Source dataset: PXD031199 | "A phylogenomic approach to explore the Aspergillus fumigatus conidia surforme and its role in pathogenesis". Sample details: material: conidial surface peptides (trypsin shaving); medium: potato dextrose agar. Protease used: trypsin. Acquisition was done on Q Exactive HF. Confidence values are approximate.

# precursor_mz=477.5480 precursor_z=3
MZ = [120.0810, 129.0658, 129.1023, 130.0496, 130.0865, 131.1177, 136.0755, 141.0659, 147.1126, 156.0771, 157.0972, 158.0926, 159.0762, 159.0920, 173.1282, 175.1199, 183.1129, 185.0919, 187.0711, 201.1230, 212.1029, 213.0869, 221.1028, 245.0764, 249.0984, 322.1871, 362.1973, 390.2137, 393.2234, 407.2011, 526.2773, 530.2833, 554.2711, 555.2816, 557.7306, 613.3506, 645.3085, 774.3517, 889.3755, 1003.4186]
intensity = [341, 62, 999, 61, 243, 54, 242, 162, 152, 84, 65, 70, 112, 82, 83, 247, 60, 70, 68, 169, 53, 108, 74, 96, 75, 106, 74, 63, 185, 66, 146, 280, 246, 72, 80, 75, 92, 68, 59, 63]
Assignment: ADLQNDEDHAFR [99%]
Monoisotopic mass: 1429.6222 Da | Mass error: -0.0 ppm | Matched intensity: 32% | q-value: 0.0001 | Termini: one end was not made by the enzyme | Order not shown by the fragments: A1-D2, L3-Q4
Peak annotations:
imm(F) 120.0810
y4 530.2833
y1 175.1199
y3 393.2234
a2 159.0762
y2 322.1871
y5 645.3085
y9-NH3++ 557.7306
y1-NH3 158.0926
y6 774.3517
b2 187.0711
y8 1003.4186
y7 889.3755